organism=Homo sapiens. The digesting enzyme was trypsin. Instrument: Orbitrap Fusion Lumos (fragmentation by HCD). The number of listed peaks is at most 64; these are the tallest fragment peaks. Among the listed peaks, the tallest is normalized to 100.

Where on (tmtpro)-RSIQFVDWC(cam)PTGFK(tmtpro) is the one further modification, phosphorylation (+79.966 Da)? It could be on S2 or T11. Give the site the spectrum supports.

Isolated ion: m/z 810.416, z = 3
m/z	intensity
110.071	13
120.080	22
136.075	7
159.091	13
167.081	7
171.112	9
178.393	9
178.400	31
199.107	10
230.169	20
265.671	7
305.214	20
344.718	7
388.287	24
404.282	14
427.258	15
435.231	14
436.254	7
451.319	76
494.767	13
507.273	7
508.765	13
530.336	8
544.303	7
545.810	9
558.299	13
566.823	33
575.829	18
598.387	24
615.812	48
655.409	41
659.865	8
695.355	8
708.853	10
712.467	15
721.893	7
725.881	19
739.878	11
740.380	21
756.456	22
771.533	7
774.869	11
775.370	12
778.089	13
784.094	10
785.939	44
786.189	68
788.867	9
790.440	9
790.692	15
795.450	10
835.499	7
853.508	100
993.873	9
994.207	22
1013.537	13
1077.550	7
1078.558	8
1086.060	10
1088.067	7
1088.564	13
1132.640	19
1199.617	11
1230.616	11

The site of modification is S2; the peptide is (tmtpro)-RS(ph)IQFVDWC(cam)PTGFK(tmtpro). Agreement with b(7)++ at 615.812, y(4) at 756.456 and y(5) at 853.508 is found for S2 but not for T11.

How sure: 99%
Annotation:
* 120.080 = F immonium
* 159.091 = W immonium
* 171.112 = int(PT-CO)
* 199.107 = int(PT)
* 265.671 = b(2)-H3PO4++
* 305.214 = intact tag
* 427.258 = y(5)++
* 435.231 = b(4)++
* 451.319 = y(1)
* 507.273 = y(6)++
* 508.765 = b(5)++
* 530.336 = b(2)-H3PO4
* 558.299 = b(6)++
* 566.823 = b(7)-H3PO4++
* 598.387 = y(2)
* 615.812 = b(7)++
* 655.409 = y(3)
* 659.865 = b(8)-H3PO4++
* 708.853 = b(8)++
* 739.878 = b(9)-H3PO4++
* 756.456 = y(4)
* 788.867 = b(9)++
* 835.499 = y(5)-H2O
* 853.508 = y(5)
* 1013.537 = y(6)
* 1132.640 = b(7)-H3PO4
* 1199.617 = y(7)
* 1230.616 = b(7)